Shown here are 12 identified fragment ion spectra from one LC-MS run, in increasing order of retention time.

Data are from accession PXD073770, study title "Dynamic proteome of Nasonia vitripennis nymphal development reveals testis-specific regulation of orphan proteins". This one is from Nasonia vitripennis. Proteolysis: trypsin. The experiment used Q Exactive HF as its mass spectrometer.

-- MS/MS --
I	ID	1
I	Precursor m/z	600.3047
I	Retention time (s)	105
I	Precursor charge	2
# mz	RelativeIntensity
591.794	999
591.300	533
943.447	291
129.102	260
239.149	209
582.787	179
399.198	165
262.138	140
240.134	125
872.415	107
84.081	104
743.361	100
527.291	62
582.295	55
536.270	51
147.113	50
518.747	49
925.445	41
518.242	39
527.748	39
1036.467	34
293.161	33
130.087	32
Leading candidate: QKAETDKHDK
Certainty: very strong
Competing matches: none
Theoretical neutral mass: 1198.5942 Da
Error: +0.5 ppm
Explained intensity: 92%
Protein: Heat shock protein 83 (A0A7M7J988)
Taxon: Nasonia vitripennis
Peak identities: 147.11 (y(1)), 262.14 (y(2)), 399.20 (y(3)), 527.29 (y(4)), 743.36 (y(6)), 872.42 (y(7)), 943.45 (y(8)), 536.27 (y(9)(2+)), 129.10 (y(1)-18), 130.09 (y(1)-17), 925.45 (y(8)-18), 239.15 (b(2)-18), 240.13 (b(2)-17), 1036.47 (b(9)-17), 518.24 (b(9)-18(2+)), 518.75 (b(9)-17(2+)), 591.30 (precursor-18(2+)), 591.79 (precursor-17(2+)), 84.08 (immonium K-17)

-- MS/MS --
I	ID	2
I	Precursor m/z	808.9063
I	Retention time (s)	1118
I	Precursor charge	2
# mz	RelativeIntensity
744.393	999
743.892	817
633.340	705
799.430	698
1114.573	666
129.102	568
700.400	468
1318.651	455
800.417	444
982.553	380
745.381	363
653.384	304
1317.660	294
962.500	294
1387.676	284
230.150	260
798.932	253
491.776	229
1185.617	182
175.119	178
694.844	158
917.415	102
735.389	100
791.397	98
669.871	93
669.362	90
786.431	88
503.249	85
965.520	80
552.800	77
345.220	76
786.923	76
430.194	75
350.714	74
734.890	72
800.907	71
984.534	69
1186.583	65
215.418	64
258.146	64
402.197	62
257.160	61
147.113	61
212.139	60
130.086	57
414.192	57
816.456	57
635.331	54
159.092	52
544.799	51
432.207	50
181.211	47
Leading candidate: TKSDAPSTEPSLQQK
Certainty: strong
Competing matches: none
Theoretical neutral mass: 1615.8053 Da
Error: -4.5 ppm
Explained intensity: 28%
Peak identities: 147.11 (y(1)), 700.40 (y(6)), 1114.57 (y(10)), 1185.62 (y(11)), 1387.68 (y(13)), 230.15 (b(2)), 432.21 (b(4)), 503.25 (b(5)), 917.42 (b(9)), 129.10 (y(1)-18), 130.09 (y(1)-17), 257.16 (y(2)-18), 258.15 (y(2)-17), 212.14 (b(2)-18), 414.19 (b(4)-18), 402.20 (internal-KSDA)

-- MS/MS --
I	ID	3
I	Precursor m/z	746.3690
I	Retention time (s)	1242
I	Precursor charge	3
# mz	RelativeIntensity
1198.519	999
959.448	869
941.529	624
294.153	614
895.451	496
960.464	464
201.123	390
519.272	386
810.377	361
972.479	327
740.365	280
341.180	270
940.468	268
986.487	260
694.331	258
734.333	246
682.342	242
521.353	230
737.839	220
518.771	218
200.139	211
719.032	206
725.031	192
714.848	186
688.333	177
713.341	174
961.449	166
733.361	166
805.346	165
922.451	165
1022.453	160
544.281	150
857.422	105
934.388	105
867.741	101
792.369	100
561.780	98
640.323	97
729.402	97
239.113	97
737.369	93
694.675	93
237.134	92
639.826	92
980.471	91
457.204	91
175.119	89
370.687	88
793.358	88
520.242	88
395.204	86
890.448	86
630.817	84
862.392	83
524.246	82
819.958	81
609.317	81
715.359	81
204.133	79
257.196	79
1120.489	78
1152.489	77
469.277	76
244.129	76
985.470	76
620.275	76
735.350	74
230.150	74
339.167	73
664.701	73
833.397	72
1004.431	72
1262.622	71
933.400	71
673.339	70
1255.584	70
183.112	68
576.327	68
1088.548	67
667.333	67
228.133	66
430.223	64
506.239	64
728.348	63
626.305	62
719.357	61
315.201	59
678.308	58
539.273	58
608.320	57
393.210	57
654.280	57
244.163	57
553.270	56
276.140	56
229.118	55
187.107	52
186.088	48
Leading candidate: VGHTETGQPDKKPEIYYM(+15.99)K
Certainty: very strong
Competing matches: none
Theoretical neutral mass: 2236.0834 Da
Error: +0.8 ppm
Explained intensity: 37%
Peak identities: 457.20 (y(3)), 620.28 (y(4)), 733.36 (y(5)), 862.39 (y(6)), 959.45 (y(7)), 544.28 (y(8)(2+)), 608.32 (y(9)(2+)), 857.42 (y(14)(2+)), 713.34 (y(18)(3+)), 294.15 (b(3)), 395.20 (b(4)), 524.25 (b(5)), 810.38 (b(8)), 1022.45 (b(10)), 639.83 (b(12)(2+)), 972.48 (b(17)(2+)), 230.15 (y(2)-64), 276.14 (y(2)-18), 393.21 (y(3)-64), 895.45 (y(7)-64), 576.33 (y(9)-64(2+)), 506.24 (b(5)-18), 792.37 (b(8)-18), 793.36 (b(8)-17), 1004.43 (b(10)-18), 630.82 (b(12)-18(2+)), 725.03 (precursor-64(3+)), 740.37 (precursor-18(3+)), 341.18 (internal-PDK), 469.28 (internal-PDKK), 640.32 (b(12)(2+) 13C)

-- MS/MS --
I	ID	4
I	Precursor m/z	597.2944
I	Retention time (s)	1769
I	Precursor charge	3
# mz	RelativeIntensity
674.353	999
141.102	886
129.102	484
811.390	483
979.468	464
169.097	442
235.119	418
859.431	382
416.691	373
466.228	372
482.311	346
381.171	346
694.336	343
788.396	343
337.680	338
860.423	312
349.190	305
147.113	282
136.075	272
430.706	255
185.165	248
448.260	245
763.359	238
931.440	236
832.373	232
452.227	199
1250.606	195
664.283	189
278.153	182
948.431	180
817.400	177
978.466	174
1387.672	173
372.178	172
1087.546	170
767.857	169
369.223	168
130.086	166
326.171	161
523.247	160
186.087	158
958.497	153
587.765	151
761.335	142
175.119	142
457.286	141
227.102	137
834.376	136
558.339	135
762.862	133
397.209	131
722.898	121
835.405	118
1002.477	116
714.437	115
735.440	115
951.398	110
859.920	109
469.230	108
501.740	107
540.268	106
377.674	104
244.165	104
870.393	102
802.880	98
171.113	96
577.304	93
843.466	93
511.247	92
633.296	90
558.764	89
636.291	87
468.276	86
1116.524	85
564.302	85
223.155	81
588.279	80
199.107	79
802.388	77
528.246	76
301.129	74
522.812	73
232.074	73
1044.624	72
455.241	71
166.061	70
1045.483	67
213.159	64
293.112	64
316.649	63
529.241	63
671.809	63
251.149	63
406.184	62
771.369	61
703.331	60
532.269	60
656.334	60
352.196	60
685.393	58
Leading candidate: APPHHYEVANPEVAMK
Certainty: very strong
Competing matches: none
Theoretical neutral mass: 1788.8617 Da
Error: -0.2 ppm
Explained intensity: 64%
Peak identities: 147.11 (y(1)), 278.15 (y(2)), 349.19 (y(3)), 448.26 (y(4)), 577.30 (y(5)), 674.35 (y(6)), 337.68 (y(6)(2+)), 788.40 (y(7)), 859.43 (y(8)), 958.50 (y(9)), 1087.55 (y(10)), 1250.61 (y(11)), 1387.67 (y(12)), 694.34 (y(12)(2+)), 762.86 (y(13)(2+)), 811.39 (y(14)(2+)), 859.92 (y(15)(2+)), 169.10 (b(2)), 540.27 (b(5)), 703.33 (b(6)), 832.37 (b(7)), 416.69 (b(7)(2+)), 931.44 (b(8)), 466.23 (b(8)(2+)), 1002.48 (b(9)), 501.74 (b(9)(2+)), 1116.52 (b(10)), 558.76 (b(10)(2+)), 671.81 (b(12)(2+)), 129.10 (y(1)-18), 130.09 (y(1)-17), 771.37 (y(7)-17), 802.39 (y(14)-18(2+)), 802.88 (y(14)-17(2+)), 141.10 (a(2)), 171.11 (internal-VA), 186.09 (internal-AN), 199.11 (internal-PE-28), 227.10 (internal-PE), 235.12 (internal-PH), 293.11 (internal-YE), 301.13 (internal-HY), 326.17 (internal-PEV), 372.18 (internal-PHH), 397.21 (internal-PEVA), 469.23 (internal-PPHH), 528.25 (internal-PEVAM), 529.24 (internal-HYEV), 664.28 (internal-PHHYE), 761.34 (internal-PPHHYE), 136.08 (immonium Y), 763.36 (y(13)(2+) 13C)

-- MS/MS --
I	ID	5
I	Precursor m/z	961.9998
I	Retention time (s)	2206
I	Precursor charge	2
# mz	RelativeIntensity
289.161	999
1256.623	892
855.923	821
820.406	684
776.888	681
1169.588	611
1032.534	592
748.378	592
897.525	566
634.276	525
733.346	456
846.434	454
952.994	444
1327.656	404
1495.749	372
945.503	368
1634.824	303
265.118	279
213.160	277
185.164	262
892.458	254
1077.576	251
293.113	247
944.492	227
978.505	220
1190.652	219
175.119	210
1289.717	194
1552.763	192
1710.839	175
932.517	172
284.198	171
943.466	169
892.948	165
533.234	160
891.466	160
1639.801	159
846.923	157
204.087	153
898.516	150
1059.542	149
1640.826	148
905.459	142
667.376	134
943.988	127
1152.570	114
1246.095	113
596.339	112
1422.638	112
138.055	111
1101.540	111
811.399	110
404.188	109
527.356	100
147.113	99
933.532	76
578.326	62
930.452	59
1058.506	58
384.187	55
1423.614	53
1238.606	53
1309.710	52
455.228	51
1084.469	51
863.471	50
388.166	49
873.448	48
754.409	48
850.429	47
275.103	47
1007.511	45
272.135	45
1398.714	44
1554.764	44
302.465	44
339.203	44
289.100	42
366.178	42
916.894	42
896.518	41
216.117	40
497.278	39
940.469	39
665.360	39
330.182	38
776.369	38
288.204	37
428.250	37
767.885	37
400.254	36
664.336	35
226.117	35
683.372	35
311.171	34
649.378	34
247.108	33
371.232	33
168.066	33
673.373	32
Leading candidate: LVASGPAASHSVIVTEDNR
Certainty: very strong
Competing matches: none
Theoretical neutral mass: 1921.9858 Da
Error: -0.4 ppm
Explained intensity: 73%
Protein: Protein RCC2 homolog (100119107, A0A7M7QRQ6)
Taxon: Nasonia vitripennis
Peak identities: 175.12 (y(1)), 289.16 (y(2)), 404.19 (y(3)), 533.23 (y(4)), 634.28 (y(5)), 733.35 (y(6)), 846.43 (y(7)), 945.50 (y(8)), 1032.53 (y(9)), 1169.59 (y(10)), 1256.62 (y(11)), 1327.66 (y(12)), 664.34 (y(12)(2+)), 1495.75 (y(14)), 748.38 (y(14)(2+)), 1552.76 (y(15)), 776.89 (y(15)(2+)), 1639.80 (y(16)), 820.41 (y(16)(2+)), 1710.84 (y(17)), 855.92 (y(17)(2+)), 905.46 (y(18)(2+)), 213.16 (b(2)), 284.20 (b(3)), 371.23 (b(4)), 428.25 (b(5)), 596.34 (b(7)), 667.38 (b(8)), 754.41 (b(9)), 891.47 (b(10)), 978.51 (b(11)), 1077.58 (b(12)), 1190.65 (b(13)), 1289.72 (b(14)), 1634.82 (b(17)), 272.14 (y(2)-17), 1152.57 (y(10)-17), 1238.61 (y(11)-18), 767.89 (y(15)-18(2+)), 811.40 (y(16)-18(2+)), 846.92 (y(17)-18(2+)), 578.33 (b(7)-18), 873.45 (b(10)-18), 185.16 (a(2)), 400.25 (a(5)), 863.47 (a(10)), 952.99 (precursor-18(2+)), 226.12 (internal-GPA)

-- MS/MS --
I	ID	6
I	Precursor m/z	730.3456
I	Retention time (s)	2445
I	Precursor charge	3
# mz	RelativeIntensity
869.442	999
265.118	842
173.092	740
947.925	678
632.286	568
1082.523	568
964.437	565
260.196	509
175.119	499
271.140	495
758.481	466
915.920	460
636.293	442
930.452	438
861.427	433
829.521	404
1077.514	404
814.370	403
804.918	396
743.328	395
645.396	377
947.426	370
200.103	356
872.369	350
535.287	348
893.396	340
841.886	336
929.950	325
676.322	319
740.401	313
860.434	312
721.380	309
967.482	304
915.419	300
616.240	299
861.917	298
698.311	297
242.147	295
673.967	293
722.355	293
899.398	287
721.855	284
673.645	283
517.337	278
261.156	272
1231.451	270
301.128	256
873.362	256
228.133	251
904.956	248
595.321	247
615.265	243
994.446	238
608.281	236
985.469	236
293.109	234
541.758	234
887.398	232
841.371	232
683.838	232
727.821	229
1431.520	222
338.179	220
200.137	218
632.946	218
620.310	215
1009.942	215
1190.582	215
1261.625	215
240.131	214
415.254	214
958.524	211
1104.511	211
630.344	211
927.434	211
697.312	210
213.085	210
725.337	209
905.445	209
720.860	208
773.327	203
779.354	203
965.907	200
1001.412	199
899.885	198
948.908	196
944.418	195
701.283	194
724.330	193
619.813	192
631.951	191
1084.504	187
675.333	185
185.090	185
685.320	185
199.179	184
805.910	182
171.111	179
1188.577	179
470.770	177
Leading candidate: VAC(+57.02)HFQEEDDEALQKELK
Certainty: very strong
Competing matches: none
Theoretical neutral mass: 2188.0106 Da
Error: +2.0 ppm
Explained intensity: 22%
Protein: EF-hand domain-containing protein (100118789, A0A7M7G977)
Taxon: Nasonia vitripennis
Peak identities: 260.20 (y(2)), 517.34 (y(4)), 645.40 (y(5)), 758.48 (y(6)), 829.52 (y(7)), 415.25 (y(7)(2+)), 861.43 (y(14)(2+)), 929.95 (y(15)(2+)), 1009.94 (y(16)(2+)), 673.65 (y(16)(3+)), 171.11 (b(2)), 615.27 (b(5)), 743.33 (b(6)), 872.37 (b(7)), 1001.41 (b(8)), 1231.45 (b(10)), 616.24 (b(10)(2+)), 1431.52 (b(12)), 470.77 (y(8)-18(2+)), 779.35 (y(13)-17(2+)), 724.33 (precursor-18(3+)), 930.45 (y(15)(2+) 13C)
Apparently also in the isolation window: AQALLANDEPYQK (2+), giving 200.10 (b(2)), 271.14 (b(3)), 535.29 (y(4)), 893.40 (y(7)), 964.44 (y(8)), 1077.51 (y(9))

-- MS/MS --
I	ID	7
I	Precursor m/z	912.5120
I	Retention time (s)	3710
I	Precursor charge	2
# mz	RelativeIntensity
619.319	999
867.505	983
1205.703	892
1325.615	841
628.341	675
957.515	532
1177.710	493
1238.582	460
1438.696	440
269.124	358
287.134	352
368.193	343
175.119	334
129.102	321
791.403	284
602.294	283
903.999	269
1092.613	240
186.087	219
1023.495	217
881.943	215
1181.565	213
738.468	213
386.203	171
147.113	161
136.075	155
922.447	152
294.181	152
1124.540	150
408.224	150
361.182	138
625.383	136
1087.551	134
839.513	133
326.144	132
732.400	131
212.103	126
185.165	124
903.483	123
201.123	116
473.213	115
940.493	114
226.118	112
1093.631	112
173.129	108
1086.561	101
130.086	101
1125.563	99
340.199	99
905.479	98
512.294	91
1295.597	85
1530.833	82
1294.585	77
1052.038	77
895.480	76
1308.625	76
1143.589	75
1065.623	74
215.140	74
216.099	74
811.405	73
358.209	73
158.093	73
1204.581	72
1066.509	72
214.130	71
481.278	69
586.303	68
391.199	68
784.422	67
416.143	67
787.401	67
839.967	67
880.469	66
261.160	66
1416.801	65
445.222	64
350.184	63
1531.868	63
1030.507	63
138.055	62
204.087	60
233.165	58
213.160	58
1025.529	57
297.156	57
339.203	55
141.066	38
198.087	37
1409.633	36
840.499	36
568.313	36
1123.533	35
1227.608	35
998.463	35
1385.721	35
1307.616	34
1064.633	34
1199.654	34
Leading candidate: GRQGIILEPQLPNNFK
Certainty: very strong
Competing matches: none
Theoretical neutral mass: 1823.0054 Da
Error: +2.2 ppm
Explained intensity: 43%
Peak identities: 147.11 (y(1)), 294.18 (y(2)), 408.22 (y(3)), 619.32 (y(5)), 732.40 (y(6)), 957.52 (y(8)), 1086.56 (y(9)), 1199.65 (y(10)), 214.13 (b(2)), 512.29 (b(5)), 625.38 (b(6)), 738.47 (b(7)), 867.51 (b(8)), 1092.61 (b(10)), 1205.70 (b(11)), 1416.80 (b(13)), 1530.83 (b(14)), 129.10 (y(1)-18), 130.09 (y(1)-17), 391.20 (y(3)-17), 602.29 (y(5)-17), 940.49 (y(8)-17), 839.51 (a(8)), 1177.71 (a(11)), 904.00 (precursor-17(2+)), 326.14 (internal-PNN), 339.20 (internal-PQL), 473.21 (internal-PNNF)

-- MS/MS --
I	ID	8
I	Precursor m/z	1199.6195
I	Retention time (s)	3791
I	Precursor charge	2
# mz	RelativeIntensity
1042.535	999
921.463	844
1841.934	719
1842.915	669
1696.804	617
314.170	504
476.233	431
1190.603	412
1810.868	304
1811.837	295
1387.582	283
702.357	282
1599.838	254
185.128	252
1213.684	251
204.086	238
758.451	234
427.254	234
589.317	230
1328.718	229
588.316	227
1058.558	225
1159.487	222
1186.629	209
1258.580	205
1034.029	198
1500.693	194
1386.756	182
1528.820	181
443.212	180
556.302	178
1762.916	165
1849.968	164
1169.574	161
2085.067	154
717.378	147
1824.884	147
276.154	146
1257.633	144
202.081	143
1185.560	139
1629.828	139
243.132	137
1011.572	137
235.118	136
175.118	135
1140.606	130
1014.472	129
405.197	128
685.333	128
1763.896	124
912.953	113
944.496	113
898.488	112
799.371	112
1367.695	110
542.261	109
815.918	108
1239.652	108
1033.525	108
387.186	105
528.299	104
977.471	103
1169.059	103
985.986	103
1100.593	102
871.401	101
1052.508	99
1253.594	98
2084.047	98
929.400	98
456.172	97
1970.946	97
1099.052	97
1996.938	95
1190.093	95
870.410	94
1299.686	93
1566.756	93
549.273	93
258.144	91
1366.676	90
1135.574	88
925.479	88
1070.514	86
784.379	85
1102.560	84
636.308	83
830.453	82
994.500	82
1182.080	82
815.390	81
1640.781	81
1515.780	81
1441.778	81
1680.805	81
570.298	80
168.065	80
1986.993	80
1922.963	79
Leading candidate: SNIPHSYASIDINIDKLNEVR
Certainty: very strong
Competing matches: none
Theoretical neutral mass: 2397.2288 Da
Error: -1.8 ppm
Explained intensity: 28%
Protein: Dihydrolipoamide acetyltransferase component of pyruvate dehydrogenase complex (A0A7M7IP70)
Taxon: Nasonia vitripennis
Peak identities: 175.12 (y(1)), 758.45 (y(6)), 1100.59 (y(9)), 1213.68 (y(10)), 1328.72 (y(11)), 1441.78 (y(12)), 1528.82 (y(13)), 1599.84 (y(14)), 1762.92 (y(15)), 1849.97 (y(16)), 925.48 (y(16)(2+)), 1986.99 (y(17)), 2084.05 (y(18)), 1042.54 (y(18)(2+)), 202.08 (b(2)), 549.27 (b(5)), 636.31 (b(6)), 799.37 (b(7)), 870.41 (b(8)), 1070.51 (b(10)), 1185.56 (b(11)), 1640.78 (b(15)), 1033.53 (y(18)-18(2+)), 1034.03 (y(18)-17(2+)), 1052.51 (b(10)-18), 1190.60 (precursor-18(2+)), 387.19 (internal-ASID), 2085.07 (y(18) 13C)
Apparently also in the isolation window: ALELEPDNESLKNNLQIAEEK (2+), giving 185.13 (b(2)), 276.15 (y(2)), 314.17 (b(3)), 405.20 (y(3)), 427.25 (b(4)), 476.23 (y(4)), 589.32 (y(5)), 717.38 (y(6)), 830.45 (y(7)), 944.50 (y(8)), 1186.63 (y(10)), 1386.76 (y(12)), 1629.83 (y(14)), 1970.95 (y(17))

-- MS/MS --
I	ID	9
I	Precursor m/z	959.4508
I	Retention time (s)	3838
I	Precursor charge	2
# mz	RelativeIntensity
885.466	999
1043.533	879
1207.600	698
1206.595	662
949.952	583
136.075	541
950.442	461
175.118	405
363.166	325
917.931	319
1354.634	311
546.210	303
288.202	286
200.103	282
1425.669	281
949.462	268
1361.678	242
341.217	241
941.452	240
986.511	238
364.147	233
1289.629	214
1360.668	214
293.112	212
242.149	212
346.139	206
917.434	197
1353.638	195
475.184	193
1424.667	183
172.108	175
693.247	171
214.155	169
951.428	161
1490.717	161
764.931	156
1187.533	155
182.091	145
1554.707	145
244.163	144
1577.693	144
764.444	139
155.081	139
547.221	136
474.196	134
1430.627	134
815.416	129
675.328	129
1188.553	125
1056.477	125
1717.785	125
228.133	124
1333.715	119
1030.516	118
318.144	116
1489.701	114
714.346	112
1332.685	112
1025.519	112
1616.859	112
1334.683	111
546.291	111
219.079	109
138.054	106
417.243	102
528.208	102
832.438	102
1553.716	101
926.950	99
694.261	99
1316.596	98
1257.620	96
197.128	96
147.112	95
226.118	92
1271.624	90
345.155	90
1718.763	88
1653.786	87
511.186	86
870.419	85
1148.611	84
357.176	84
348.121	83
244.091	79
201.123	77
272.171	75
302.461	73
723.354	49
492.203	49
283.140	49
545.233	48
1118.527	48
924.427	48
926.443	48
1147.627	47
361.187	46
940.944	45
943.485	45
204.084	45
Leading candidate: QLVFNEMDAMNNLNHK
Certainty: strong
Competing matches: none
Theoretical neutral mass: 1916.8873 Da
Error: -0.1 ppm
Explained intensity: 13%
Peak identities: 147.11 (y(1)), 870.42 (y(7)), 941.45 (y(8)), 1056.48 (y(9)), 1187.53 (y(10)), 1316.60 (y(11)), 1430.63 (y(12)), 1577.69 (y(13)), 242.15 (b(2)), 341.22 (b(3)), 924.43 (y(8)-17), 714.35 (b(6)-17), 214.16 (a(2)), 950.44 (precursor-18(2+))

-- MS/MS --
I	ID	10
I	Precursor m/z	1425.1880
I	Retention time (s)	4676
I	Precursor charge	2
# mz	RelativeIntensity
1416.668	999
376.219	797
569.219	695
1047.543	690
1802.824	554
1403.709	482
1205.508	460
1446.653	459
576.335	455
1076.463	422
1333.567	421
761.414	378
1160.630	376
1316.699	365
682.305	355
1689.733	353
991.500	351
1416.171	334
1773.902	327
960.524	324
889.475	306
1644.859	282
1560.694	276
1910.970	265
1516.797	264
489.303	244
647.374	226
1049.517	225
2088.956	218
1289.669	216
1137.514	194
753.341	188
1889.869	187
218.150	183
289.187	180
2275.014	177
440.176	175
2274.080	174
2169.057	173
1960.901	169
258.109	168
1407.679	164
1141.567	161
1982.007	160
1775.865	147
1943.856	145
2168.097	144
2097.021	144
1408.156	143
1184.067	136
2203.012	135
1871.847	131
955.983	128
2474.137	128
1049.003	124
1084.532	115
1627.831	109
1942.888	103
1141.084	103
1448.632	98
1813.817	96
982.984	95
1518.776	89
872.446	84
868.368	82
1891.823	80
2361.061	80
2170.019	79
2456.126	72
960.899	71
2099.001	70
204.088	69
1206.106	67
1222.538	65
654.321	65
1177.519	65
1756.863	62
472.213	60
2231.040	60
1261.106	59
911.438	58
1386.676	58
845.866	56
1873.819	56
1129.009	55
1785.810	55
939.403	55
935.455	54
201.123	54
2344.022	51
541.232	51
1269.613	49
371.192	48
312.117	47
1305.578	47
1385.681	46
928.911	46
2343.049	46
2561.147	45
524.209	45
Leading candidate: (-17.03)-QAEQELADAHEQLNELSAQNASISAAK
Certainty: very strong
Competing matches: none
Theoretical neutral mass: 2848.3475 Da
Error: +4.9 ppm
Explained intensity: 81%
Peak identities: 218.15 (y(2)), 289.19 (y(3)), 376.22 (y(4)), 489.30 (y(5)), 576.34 (y(6)), 647.37 (y(7)), 761.41 (y(8)), 889.48 (y(9)), 1047.54 (y(11)), 1160.63 (y(12)), 1289.67 (y(13)), 1403.71 (y(14)), 1516.80 (y(15)), 1644.86 (y(16)), 1773.90 (y(17)), 1910.97 (y(18)), 955.98 (y(18)(2+)), 1982.01 (y(19)), 991.50 (y(19)(2+)), 2097.02 (y(20)), 1049.00 (y(20)(2+)), 1084.53 (y(21)(2+)), 1141.08 (y(22)(2+)), 1269.61 (y(24)(2+)), 312.12 (b(3)), 440.18 (b(4)), 569.22 (b(5)), 682.31 (b(6)), 753.34 (b(7)), 868.37 (b(8)), 939.40 (b(9)), 1076.46 (b(10)), 1205.51 (b(11)), 1333.57 (b(12)), 1446.65 (b(13)), 1560.69 (b(14)), 1689.73 (b(15)), 1802.82 (b(16)), 1889.87 (b(17)), 1960.90 (b(18)), 2088.96 (b(19)), 2203.01 (b(20)), 1137.51 (b(21)(2+)), 2361.06 (b(22)), 2474.14 (b(23)), 2561.15 (b(24)), 201.12 (y(2)-17), 872.45 (y(9)-17), 1386.68 (y(14)-17), 1627.83 (y(16)-17), 1756.86 (y(17)-17), 982.98 (y(19)-17(2+)), 1261.11 (y(24)-17(2+)), 1785.81 (b(16)-17), 1871.85 (b(17)-18), 1942.89 (b(18)-18), 1943.86 (b(18)-17), 1129.01 (b(21)-17(2+)), 2343.05 (b(22)-18), 2344.02 (b(22)-17), 2456.13 (b(23)-18), 1177.52 (a(11)), 1305.58 (a(12)), 1416.17 (precursor-18(2+)), 1416.67 (precursor-17(2+)), 258.11 (internal-EQ), 371.19 (internal-QEL)

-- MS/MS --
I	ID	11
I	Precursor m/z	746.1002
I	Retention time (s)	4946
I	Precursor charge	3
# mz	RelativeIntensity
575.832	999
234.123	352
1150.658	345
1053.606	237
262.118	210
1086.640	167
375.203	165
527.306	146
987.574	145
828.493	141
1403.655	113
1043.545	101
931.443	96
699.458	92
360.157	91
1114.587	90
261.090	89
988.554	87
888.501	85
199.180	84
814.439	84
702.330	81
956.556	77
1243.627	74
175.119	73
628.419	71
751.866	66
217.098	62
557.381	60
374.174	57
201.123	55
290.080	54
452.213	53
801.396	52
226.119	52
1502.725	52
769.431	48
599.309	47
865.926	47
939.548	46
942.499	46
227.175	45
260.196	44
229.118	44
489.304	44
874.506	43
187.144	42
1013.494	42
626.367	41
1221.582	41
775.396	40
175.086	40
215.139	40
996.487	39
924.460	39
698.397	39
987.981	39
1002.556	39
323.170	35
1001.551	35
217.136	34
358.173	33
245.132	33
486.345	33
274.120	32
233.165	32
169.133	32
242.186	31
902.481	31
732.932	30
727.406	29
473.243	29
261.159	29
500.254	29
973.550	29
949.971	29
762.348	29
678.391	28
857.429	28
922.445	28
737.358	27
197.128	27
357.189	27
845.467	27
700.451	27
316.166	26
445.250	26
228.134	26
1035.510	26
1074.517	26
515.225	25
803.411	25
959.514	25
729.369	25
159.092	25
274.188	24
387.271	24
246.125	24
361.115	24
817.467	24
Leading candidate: IKFPSLMAVVPPQEAAAVIVR
Certainty: very strong
Competing matches: none
Theoretical neutral mass: 2235.2813 Da
Error: -1.1 ppm
Explained intensity: 46%
Peak identities: 175.12 (y(1)), 274.19 (y(2)), 387.27 (y(3)), 486.35 (y(4)), 557.38 (y(5)), 628.42 (y(6)), 699.46 (y(7)), 828.49 (y(8)), 956.56 (y(9)), 1053.61 (y(10)), 527.31 (y(10)(2+)), 1150.66 (y(11)), 575.83 (y(11)(2+)), 242.19 (b(2)), 817.47 (b(7)), 888.50 (b(8)), 987.57 (b(9)), 1086.64 (b(10)), 769.43 (b(14)(2+)), 973.55 (b(19)-17(2+)), 169.13 (internal-VP-28), 197.13 (internal-VP), 201.12 (internal-SL), 217.14 (internal-LM-28), 226.12 (internal-PQ), 245.13 (internal-LM), 323.17 (internal-PPQ), 452.21 (internal-PPQE), 500.25 (internal-PSLMA)
Apparently also in the isolation window: NFIMEVVC(+57.02)EATQSTHTQIK (3+), giving 260.20 (y(2)), 262.12 (b(2)), 375.20 (b(3)), 489.30 (y(4)), 626.37 (y(5)), 727.41 (y(6)), 814.44 (y(7)), 942.50 (y(8)), 1043.55 (y(9)), 1114.59 (y(10)), 1243.63 (y(11)), 1403.66 (y(12)), 1502.73 (y(13))

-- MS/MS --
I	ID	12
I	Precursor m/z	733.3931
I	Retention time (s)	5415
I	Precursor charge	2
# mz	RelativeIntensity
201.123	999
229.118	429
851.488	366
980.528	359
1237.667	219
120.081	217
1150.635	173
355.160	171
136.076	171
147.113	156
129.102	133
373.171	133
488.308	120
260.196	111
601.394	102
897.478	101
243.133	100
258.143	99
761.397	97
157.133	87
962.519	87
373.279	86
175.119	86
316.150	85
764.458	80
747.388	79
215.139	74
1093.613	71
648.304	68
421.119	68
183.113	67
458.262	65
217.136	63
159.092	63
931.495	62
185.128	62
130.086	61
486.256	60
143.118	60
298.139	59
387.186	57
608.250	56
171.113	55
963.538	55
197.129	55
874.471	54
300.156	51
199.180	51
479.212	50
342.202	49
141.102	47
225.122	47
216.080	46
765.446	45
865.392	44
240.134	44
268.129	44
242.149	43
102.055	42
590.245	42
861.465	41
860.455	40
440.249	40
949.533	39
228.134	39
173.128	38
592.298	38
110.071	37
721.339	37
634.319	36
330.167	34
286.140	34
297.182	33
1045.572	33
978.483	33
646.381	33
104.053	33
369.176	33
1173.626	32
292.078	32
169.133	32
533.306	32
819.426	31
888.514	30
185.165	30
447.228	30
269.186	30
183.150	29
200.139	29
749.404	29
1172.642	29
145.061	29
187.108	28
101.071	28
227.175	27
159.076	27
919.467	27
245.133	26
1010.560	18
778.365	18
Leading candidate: DLSGLESYLDILK
Certainty: very strong
Competing matches: none
Theoretical neutral mass: 1464.7712 Da
Error: +0.3 ppm
Explained intensity: 66%
Peak identities: 147.11 (y(1)), 260.20 (y(2)), 373.28 (y(3)), 488.31 (y(4)), 601.39 (y(5)), 764.46 (y(6)), 851.49 (y(7)), 980.53 (y(8)), 1093.61 (y(9)), 1150.64 (y(10)), 1237.67 (y(11)), 229.12 (b(2)), 316.15 (b(3)), 373.17 (b(4)), 486.26 (b(5)), 865.39 (b(8)), 978.48 (b(9)), 129.10 (y(1)-18), 130.09 (y(1)-17), 962.52 (y(8)-18), 298.14 (b(3)-18), 355.16 (b(4)-18), 201.12 (a(2)), 458.26 (a(5)), 143.12 (internal-GL-28), 145.06 (internal-SG), 171.11 (internal-GL), 199.18 (internal-IL-28), 215.14 (internal-LE-28), 225.12 (internal-LE-18), 227.18 (internal-IL), 240.13 (internal-LSG-18), 243.13 (internal-LE), 258.14 (internal-LSG), 300.16 (internal-GLE), 330.17 (internal-LES), 342.20 (internal-LDI), 387.19 (internal-SGLE), 479.21 (internal-SYLD), 102.06 (immonium E), 136.08 (immonium Y)